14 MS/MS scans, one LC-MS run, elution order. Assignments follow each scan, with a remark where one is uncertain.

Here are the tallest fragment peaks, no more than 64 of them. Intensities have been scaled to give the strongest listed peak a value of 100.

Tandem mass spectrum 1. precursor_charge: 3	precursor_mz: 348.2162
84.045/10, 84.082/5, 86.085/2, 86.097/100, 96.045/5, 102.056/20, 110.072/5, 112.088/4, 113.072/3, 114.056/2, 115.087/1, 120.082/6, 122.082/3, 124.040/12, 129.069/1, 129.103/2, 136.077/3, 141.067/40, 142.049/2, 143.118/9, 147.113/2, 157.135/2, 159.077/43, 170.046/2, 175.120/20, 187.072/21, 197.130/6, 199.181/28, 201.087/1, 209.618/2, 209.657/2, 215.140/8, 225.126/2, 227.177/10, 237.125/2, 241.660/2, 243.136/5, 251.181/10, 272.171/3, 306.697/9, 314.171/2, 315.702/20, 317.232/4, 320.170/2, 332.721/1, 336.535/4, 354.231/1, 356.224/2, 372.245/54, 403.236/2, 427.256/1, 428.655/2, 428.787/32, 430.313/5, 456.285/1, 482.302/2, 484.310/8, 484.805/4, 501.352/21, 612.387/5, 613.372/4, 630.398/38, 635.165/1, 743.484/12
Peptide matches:
* GELLEAIK[+14.0157]R: 90%
Modifications: methylation on K8
Formula: C46H83N13O14
Calculated monoisotopic mass: 1041.6182 Da
Protein match: Superoxide dismutase [Mn], mitochondrial (SOD2, P04179)
Residues: 115-123
Peaks accounted for:
| m/z | ion |
|---|---|
| 86.10 | immonium L/I |
| 372.25 | y6++ |
| 159.08 | a2 |
| 630.40 | y5 |
| 428.79 | y7++ |
| 199.18 | int LL-CO |
| 187.07 | b2 |
| 501.35 | y4 |
| 315.70 | y5++ |
| 175.12 | y1 |
| 102.06 | immonium E |
| 743.48 | y6 |
| 227.18 | int LL |
| 251.18 | y4++ |
| 84.05 | immonium E-H2O |
| 306.70 | y5-H2O++ |
| 215.14 | int EL-CO |
| 484.31 | y8-H2O++ |
| 430.31 | y3 |
| 243.14 | int EL |
| 612.39 | y5-H2O |
| 112.09 | immonium R-NH3 |
| 317.23 | y2 |
| 613.37 | y5-NH3 |
| 314.17 | int LEA |
| 225.13 | int EL-H2O |
| 427.26 | int LLEA |
| 201.09 | int EA |
| 456.29 | int EAIK[+14.0157] |

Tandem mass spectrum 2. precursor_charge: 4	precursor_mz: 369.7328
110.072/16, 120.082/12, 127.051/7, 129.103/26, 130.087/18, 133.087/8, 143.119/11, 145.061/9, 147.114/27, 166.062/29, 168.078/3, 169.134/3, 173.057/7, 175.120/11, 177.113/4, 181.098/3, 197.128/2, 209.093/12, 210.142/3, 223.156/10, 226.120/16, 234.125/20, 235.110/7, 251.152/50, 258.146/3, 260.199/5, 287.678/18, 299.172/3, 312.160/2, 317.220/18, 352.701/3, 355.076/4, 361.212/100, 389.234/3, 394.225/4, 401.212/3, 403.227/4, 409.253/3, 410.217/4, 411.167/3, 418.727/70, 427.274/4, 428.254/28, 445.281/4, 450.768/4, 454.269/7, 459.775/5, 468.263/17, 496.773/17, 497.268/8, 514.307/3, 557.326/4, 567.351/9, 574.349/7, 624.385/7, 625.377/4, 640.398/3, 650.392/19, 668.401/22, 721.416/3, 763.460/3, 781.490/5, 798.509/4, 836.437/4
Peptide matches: no peptide assigned

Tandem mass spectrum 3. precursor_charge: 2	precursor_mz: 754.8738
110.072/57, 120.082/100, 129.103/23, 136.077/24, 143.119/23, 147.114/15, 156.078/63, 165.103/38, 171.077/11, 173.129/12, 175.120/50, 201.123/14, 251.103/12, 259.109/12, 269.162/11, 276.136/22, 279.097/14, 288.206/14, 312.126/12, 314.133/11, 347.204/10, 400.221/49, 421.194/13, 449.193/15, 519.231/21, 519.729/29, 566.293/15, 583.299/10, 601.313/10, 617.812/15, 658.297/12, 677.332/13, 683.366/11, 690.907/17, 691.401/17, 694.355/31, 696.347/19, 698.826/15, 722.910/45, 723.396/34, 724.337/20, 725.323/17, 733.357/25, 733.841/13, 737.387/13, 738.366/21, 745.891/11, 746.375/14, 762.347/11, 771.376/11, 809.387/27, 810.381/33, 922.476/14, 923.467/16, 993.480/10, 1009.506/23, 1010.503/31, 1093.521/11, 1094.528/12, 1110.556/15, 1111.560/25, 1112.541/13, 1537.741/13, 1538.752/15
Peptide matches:
* DYIEHLHGQFLH: 75%
* anything else: 25%
Peaks accounted for:
| m/z | ion |
|---|---|
| 120.08 | immonium F |
| 156.08 | y1 |
| 110.07 | immonium H |
| 136.08 | immonium Y |
| 738.37 | y6 |
| 279.10 | b2 |
| 677.33 | b11++ |
| 1094.53 | b9 iso1 |
| 251.10 | a2 |
| 658.30 | b5 |
| 771.38 | b6 |
| 1093.52 | b9 |
| 269.16 | y2 |
| 601.31 | y5 |

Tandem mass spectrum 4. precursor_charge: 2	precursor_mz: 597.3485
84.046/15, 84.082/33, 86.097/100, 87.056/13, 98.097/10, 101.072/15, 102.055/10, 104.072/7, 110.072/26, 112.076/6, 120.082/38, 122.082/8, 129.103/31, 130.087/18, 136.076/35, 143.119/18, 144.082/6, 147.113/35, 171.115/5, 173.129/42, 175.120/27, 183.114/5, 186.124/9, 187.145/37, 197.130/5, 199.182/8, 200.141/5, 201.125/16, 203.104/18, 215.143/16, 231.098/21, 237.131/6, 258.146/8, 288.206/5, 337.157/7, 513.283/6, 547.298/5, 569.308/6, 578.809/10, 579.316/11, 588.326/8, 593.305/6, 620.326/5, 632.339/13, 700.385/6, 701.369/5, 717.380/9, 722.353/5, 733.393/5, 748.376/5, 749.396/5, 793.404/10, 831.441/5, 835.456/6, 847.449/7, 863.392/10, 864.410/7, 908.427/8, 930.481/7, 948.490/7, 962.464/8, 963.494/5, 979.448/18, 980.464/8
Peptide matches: no peptide assigned

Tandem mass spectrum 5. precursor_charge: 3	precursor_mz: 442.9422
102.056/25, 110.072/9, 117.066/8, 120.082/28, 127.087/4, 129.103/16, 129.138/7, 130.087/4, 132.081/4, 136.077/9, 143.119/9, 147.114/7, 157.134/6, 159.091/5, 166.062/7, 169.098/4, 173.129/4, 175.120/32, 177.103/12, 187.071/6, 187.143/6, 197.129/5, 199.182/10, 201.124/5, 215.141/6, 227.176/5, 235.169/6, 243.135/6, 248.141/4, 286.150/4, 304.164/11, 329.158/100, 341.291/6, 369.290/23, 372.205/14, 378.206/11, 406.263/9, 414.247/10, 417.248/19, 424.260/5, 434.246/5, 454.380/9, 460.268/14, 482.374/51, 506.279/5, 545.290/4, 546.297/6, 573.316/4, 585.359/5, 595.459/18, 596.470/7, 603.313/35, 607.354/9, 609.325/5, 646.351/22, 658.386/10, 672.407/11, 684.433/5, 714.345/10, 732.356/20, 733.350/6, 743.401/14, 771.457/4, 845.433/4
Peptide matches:
* K[+28.0313]LVILEGELER: 75%
* anything else: 25%
Peaks accounted for:
| m/z | ion |
|---|---|
| 482.37 | b4 |
| 603.31 | y5 |
| 175.12 | y1 |
| 102.06 | immonium E |
| 369.29 | b3 |
| 732.36 | y6 |
| 417.25 | y3 |
| 595.46 | b5 |
| 304.16 | y2 |
| 714.35 | y6-H2O |
| 454.38 | a4 |
| 129.14 | a1 |
| 341.29 | a3 |
| 546.30 | y4 |
| 845.43 | y7 |
| 286.15 | y2-H2O |

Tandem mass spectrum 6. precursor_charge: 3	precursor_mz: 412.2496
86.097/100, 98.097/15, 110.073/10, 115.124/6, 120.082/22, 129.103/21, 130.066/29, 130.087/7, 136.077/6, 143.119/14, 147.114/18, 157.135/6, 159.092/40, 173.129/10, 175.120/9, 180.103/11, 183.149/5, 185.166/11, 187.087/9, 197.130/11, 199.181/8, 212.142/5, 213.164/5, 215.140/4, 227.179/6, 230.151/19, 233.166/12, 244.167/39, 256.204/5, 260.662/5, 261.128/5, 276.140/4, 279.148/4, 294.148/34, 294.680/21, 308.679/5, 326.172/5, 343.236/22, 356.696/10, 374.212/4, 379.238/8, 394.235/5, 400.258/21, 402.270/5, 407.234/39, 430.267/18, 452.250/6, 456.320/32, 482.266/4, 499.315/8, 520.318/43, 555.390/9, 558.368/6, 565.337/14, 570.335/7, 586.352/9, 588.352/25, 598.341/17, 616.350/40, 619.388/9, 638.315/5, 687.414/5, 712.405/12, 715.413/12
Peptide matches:
* K[+14.0157]LSSWVLLM[+15.9949]K: 90%
Modifications: methylation on K1 and oxidation on M9
Formula: C58H99N13O14S
Calculated monoisotopic mass: 1233.7155 Da
Protein match: Alpha-1-antitrypsin (SERPINA1, P01009)
Residues: 258-267
Peaks accounted for:
| m/z | ion |
|---|---|
| 86.10 | immonium L/I |
| 520.32 | y4 |
| 159.09 | immonium W |
| 616.35 | b5 |
| 407.23 | y3 |
| 294.15 | y2 |
| 456.32 | y4-CH4SO |
| 588.35 | a5 |
| 343.24 | b3 |
| 129.10 | y1-H2O |
| 230.15 | y2-CH4SO |
| 430.27 | b4 |
| 147.11 | y1 |
| 598.34 | b5-H2O |
| 715.41 | b6 |
| 619.39 | y5 |
| 555.39 | y5-CH4SO |
| 130.09 | y1-NH3 |
| 115.12 | a1 |
| 256.20 | b2 |
| 261.13 | int LM[+15.9949] |
| 260.66 | y4++ |
| 402.27 | a4 |
| 308.68 | b5++ |
| 374.21 | int LLM[+15.9949] |
| 276.14 | y2-H2O |

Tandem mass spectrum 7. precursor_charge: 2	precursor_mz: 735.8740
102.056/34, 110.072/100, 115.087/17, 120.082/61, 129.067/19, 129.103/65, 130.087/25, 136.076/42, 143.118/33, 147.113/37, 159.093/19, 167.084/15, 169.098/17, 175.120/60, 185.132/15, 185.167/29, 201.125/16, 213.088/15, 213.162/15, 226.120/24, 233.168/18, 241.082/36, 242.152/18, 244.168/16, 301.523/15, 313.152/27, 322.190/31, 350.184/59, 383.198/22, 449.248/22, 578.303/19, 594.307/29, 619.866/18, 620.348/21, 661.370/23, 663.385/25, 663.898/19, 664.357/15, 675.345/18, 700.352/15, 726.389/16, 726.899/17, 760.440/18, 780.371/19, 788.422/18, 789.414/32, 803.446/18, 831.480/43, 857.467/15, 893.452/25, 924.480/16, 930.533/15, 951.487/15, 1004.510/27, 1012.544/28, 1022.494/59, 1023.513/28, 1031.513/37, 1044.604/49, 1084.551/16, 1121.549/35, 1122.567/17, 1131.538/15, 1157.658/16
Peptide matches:
* [+27.9949]-IAHVELADAGQYR: 70%
* anything else: 30%
Peaks accounted for:
| m/z | ion |
|---|---|
| 110.07 | immonium H |
| 175.12 | y1 |
| 350.18 | b3 |
| 1022.49 | y9 |
| 136.08 | immonium Y |
| 1121.55 | y10 |
| 102.06 | immonium E |
| 322.19 | a3 |
| 594.31 | y5 |
| 893.45 | y8 |
| 449.25 | b4 |
| 578.30 | b5 |
| 780.37 | y7 |
| 185.13 | a2 |

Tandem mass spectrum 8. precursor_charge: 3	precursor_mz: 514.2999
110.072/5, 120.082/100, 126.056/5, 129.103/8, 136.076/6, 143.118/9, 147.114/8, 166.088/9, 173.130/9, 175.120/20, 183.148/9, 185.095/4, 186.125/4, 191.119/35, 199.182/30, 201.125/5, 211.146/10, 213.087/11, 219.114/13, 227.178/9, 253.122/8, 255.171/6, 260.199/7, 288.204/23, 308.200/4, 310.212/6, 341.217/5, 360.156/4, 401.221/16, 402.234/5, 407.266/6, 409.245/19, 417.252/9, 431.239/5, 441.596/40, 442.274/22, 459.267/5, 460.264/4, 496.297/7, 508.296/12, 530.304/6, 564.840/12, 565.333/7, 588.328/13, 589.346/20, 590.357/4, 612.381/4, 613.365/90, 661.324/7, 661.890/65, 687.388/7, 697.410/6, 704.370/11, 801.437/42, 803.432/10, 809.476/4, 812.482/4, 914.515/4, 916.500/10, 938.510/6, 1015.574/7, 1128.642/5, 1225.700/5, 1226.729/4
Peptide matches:
* FAPPLVIK[+14.0157]EDELR: 85%
* anything else: 15%
Modifications: methylation on K8
Formula: C72H117N17O20
Calculated monoisotopic mass: 1539.8661 Da
Protein match: Ornithine aminotransferase, mitochondrial (OAT, P04181)
Residues: 414-426
Peaks accounted for:
| m/z | ion |
|---|---|
| 120.08 | immonium F |
| 613.37 | y10++ |
| 661.89 | y11++ |
| 441.60 | y11+++ |
| 191.12 | a2 |
| 288.20 | y2 |
| 175.12 | y1 |
| 409.25 | y10+++ |
| 219.11 | b2 |
| 564.84 | y9++ |
| 508.30 | y8++ |
| 803.43 | y6 |
| 916.50 | y7 |
| 211.15 | int PL |
| 417.25 | y3 |
| 1015.57 | y8 |
| 661.32 | y5 |
| 496.30 | b9-H2O++ |
| 310.21 | int PLV |
| 697.41 | y12++ |
| 407.27 | int PPLV |
| 1225.70 | y10 |
| 308.20 | int PPL |

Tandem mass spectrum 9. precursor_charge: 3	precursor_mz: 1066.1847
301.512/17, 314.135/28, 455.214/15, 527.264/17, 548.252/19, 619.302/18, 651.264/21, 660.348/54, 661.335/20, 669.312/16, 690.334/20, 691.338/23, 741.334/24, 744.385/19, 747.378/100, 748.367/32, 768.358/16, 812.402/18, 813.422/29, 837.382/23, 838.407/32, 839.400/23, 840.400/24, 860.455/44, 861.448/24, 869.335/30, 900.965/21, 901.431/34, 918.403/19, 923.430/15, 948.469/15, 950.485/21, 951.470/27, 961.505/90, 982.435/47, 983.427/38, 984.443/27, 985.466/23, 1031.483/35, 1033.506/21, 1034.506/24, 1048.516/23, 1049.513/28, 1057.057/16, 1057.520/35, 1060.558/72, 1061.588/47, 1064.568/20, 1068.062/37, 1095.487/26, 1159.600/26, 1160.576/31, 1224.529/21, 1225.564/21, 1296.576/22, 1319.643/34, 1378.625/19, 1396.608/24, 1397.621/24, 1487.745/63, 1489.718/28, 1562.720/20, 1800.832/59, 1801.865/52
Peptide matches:
* MGM[+31.9898]EAVM[+15.9949]ALLEATPDTPAC[+57.0215]VVTLSGNQSVR: 30%
* anything else: 70%
Peaks accounted for:
| m/z | ion |
|---|---|
| 747.38 | y7 |
| 961.51 | y9 |
| 1060.56 | y10 |
| 1487.75 | y14 |
| 660.35 | y6 |
| 860.46 | y8 |
| 1031.48 | b10-CH4SO |
| 869.34 | b8 |
| 314.14 | int TPD |
| 951.47 | y18++ |
| 1095.49 | b10 |
| 1397.62 | b13 iso1 |
| 1396.61 | b13 |
| 1224.53 | b11 |
| 900.97 | y17++ |
| 744.39 | y14++ |
| 1378.63 | b13-H2O |
| 918.40 | b9-CH4SO |
| 527.26 | int PAC[+57.0215]VV |

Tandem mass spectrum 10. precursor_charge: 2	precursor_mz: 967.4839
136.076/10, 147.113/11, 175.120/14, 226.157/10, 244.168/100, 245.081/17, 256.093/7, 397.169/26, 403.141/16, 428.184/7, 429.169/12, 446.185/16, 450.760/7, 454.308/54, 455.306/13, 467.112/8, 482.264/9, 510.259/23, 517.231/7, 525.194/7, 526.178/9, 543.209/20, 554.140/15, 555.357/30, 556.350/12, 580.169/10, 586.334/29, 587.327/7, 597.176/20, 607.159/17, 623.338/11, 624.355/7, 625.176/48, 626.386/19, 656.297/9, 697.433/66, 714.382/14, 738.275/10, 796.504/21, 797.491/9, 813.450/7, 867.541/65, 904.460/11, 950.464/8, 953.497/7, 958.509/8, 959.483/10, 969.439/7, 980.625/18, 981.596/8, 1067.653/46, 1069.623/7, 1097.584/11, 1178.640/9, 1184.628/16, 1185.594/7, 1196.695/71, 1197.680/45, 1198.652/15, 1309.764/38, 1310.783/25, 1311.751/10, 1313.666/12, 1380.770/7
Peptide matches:
* GTDEC[+47.9847]AIESIAVAATPIPK: 90%
Modifications: trioxidation on C5
Formula: C81H136N20O32S
Calculated monoisotopic mass: 1932.9350 Da
Protein match: Dipeptidyl peptidase 1 (CTSC, P53634)
Residues: 444-462
Peaks accounted for:
| m/z | ion |
|---|---|
| 244.17 | y2 |
| 1196.70 | y12 |
| 697.43 | y7 |
| 867.54 | y9 |
| 454.31 | y4 |
| 625.18 | b6 |
| 1067.65 | y11 |
| 1309.76 | y13 |
| 555.36 | y5 |
| 796.50 | y8 |
| 626.39 | y6 |
| 980.63 | y10 |
| 607.16 | b6-H2O |
| 245.08 | int DE |
| 403.14 | b4 |
| 554.14 | b5 |
| 147.11 | y1 |
| 226.16 | y2-H2O |
| 738.28 | b7 |
| 467.11 | int DEC[+47.9847]A |
| 256.09 | b3-H2O |

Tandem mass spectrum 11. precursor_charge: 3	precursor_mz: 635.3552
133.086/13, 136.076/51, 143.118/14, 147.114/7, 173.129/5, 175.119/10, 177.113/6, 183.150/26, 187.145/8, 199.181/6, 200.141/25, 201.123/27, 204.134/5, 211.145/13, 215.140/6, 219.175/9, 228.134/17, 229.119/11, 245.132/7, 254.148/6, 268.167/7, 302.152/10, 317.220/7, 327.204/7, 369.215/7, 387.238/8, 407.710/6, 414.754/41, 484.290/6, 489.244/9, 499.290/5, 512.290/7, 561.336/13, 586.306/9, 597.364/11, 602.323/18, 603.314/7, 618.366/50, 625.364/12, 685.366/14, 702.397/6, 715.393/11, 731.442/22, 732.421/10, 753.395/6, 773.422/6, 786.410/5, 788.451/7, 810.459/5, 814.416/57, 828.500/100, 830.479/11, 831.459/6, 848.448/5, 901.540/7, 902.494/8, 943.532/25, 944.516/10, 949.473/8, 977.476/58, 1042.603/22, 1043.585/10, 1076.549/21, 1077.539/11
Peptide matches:
* DIQK[+14.0157]WEYVPLGPFLGK: 75%
* D[+14.0157]IQKWEYVPLGPFLGK: 10%
* anything else: 15%
Protein match: Fumarylacetoacetase (FAH, P16930)
Residues: 238-253
Peaks accounted for (best match):
| m/z | ion |
|---|---|
| 828.50 | y8 |
| 977.48 | b7 |
| 814.42 | b6 |
| 136.08 | immonium Y |
| 618.37 | y6 |
| 414.75 | y8++ |
| 201.12 | a2 |
| 183.15 | int PL-CO |
| 731.44 | y7 |
| 1076.55 | b8 |
| 685.37 | b5 |
| 211.15 | int PL |
| 561.34 | y5 |
| 229.12 | b2 |
| 302.15 | int GPF |
| 489.24 | b7++ |
| 268.17 | int PLG |
| 317.22 | y3 |
| 512.29 | int PLGPF |
| 147.11 | y1 |
| 407.71 | b6++ |
| 204.13 | y2 |
| 499.29 | b4 |

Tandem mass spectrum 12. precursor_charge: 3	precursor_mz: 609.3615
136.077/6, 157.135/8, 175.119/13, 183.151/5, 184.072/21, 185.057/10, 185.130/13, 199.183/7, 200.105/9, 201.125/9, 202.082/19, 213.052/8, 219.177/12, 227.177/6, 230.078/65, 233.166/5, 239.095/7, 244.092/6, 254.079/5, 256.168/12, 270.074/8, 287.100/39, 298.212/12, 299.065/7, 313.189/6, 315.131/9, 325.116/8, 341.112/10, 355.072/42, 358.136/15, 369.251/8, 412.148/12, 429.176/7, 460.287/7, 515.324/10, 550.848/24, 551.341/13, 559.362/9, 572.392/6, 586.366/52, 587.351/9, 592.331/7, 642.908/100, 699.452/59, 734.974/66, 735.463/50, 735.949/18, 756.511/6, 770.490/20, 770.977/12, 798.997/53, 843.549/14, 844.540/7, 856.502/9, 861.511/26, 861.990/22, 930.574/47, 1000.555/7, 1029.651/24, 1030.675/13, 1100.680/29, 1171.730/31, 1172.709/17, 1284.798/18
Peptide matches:
* NDGAAILAAVSSIAQK[+28.0313]IR: 85%
* anything else: 15%
Modifications: dimethylation on K16
Formula: C79H140N24O25
Calculated monoisotopic mass: 1825.0421 Da
Protein match: NADH-ubiquinone oxidoreductase 75 kDa subunit, mitochondrial (NDUFS1, P28331)
Residues: 484-501
Peaks accounted for:
| m/z | ion |
|---|---|
| 642.91 | y12++ |
| 734.97 | y14++ |
| 230.08 | b2 |
| 699.45 | y13++ |
| 799.00 | y16++ |
| 586.37 | y11++ |
| 930.57 | y8 |
| 287.10 | b3 |
| 1171.73 | y11 |
| 1100.68 | y10 |
| 1029.65 | y9 |
| 550.85 | y10++ |
| 770.49 | y15++ |
| 202.08 | a2 |
| 1284.80 | y12 |
| 358.14 | b4 |
| 843.55 | y7 |
| 185.13 | int AI |
| 175.12 | y1 |
| 412.15 | b5-NH3 |
| 298.21 | int AIL |
| 256.17 | int AAI |
| 515.32 | y9++ |
| 341.11 | b4-NH3 |
| 315.13 | int DGAA |
| 856.50 | y17++ |
| 200.11 | int AQ |
| 201.13 | int SI |
| 270.07 | b3-NH3 |
| 157.14 | int AI-CO |
| 213.05 | b2-NH3 |
| 369.25 | int AAIL |
| 429.18 | b5 |
| 199.18 | int IL-CO |
| 756.51 | y6 |
| 313.19 | int IAQ |
| 227.18 | int IL |
| 244.09 | int DGA |
| 572.39 | y4 |

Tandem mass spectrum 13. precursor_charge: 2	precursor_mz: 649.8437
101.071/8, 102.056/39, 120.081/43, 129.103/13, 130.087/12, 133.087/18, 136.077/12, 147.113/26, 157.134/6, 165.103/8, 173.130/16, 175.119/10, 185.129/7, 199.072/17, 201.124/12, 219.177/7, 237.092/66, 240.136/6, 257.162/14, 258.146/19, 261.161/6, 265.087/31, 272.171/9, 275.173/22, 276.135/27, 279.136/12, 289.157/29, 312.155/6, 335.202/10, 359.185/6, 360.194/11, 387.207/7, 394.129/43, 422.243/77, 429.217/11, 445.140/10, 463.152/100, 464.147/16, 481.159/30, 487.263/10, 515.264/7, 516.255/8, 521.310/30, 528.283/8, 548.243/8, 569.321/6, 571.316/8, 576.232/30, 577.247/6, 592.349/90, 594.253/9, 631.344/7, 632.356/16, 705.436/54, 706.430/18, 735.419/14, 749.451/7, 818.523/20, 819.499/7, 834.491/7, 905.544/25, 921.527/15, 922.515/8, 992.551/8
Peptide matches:
* C[+47.9847]IESLIAVFQK: 85%
* anything else: 15%
Modifications: trioxidation on C1
Formula: C57H95N13O19S
Calculated monoisotopic mass: 1297.6588 Da
Protein match: Protein S100-A11 (S100A11, P31949)
Residues: 13-23
Peaks accounted for:
| m/z | ion |
|---|---|
| 463.15 | b4-H2O |
| 592.35 | y5 |
| 422.24 | y3 |
| 237.09 | a2 |
| 705.44 | y6 |
| 120.08 | immonium F |
| 394.13 | b3 |
| 102.06 | immonium E |
| 265.09 | b2 |
| 576.23 | b5-H2O |
| 481.16 | b4 |
| 521.31 | y4 |
| 276.14 | int FQ |
| 147.11 | y1 |
| 905.54 | y8 |
| 275.17 | y2 |
| 818.52 | y7 |
| 258.15 | y2-NH3 |
| 173.13 | int SL-CO |
| 257.16 | y2-H2O |
| 129.10 | y1-H2O |
| 130.09 | y1-NH3 |
| 201.12 | int SL |
| 594.25 | b5 |
| 101.07 | immonium Q |
| 185.13 | int IA |
| 157.13 | int IA-CO |

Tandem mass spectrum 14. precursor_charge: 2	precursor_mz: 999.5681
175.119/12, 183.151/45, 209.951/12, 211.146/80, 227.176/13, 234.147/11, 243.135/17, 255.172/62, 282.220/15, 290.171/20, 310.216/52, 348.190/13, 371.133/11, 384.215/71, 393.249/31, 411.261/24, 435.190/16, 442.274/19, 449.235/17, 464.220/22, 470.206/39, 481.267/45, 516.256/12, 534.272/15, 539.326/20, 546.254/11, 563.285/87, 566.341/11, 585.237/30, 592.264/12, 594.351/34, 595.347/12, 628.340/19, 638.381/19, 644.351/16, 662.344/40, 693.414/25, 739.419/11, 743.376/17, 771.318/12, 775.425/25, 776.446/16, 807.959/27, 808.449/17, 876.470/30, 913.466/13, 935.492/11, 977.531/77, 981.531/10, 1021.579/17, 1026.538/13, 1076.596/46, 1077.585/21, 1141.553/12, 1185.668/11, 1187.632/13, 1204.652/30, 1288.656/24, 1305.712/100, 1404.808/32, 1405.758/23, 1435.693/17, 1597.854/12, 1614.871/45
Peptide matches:
* [+27.9949]-LLEPLVTQVTTLVNTNSK: 90%
Modifications: formylation on the N-terminus
Formula: C88H152N22O30
Calculated monoisotopic mass: 1997.1045 Da
Protein match: Catenin alpha-1 (CTNNA1, P35221)
Residues: 28-45
Peaks accounted for:
| m/z | ion |
|---|---|
| 1305.71 | y12 |
| 563.29 | y5 |
| 211.15 | int PL |
| 977.53 | y9 |
| 384.22 | b3 |
| 255.17 | b2 |
| 310.22 | int PLV |
| 1076.60 | y10 |
| 183.15 | int PL-CO |
| 481.27 | b4 |
| 662.34 | y6 |
| 594.35 | b5 |
| 876.47 | y8 |
| 1204.65 | y11 |
| 807.96 | y15++ |
| 693.41 | b6 |
| 775.43 | y7 |
| 1288.66 | y12-NH3 |
| 411.26 | int PLVT |
| 1021.58 | b9 |
| 243.14 | int LE |
| 449.24 | y4 |
| 644.35 | y12-H2O++ |
| 776.45 | b7-H2O |
| 227.18 | a2 |
| 1187.63 | y11-NH3 |
| 348.19 | y3 |
| 1597.85 | y15-NH3 |
| 546.25 | y5-NH3 |
| 234.15 | y2 |

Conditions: Sampled organism(s): Homo sapiens. Sample conditions: material: kidney biopsy, formalin-fixed paraffin-embedded; clinical group: focal segmental glomerulosclerosis (children). Protein digestion was performed with trypsin. The spectra come from Q Exactive HF, and fragmentation was by HCD.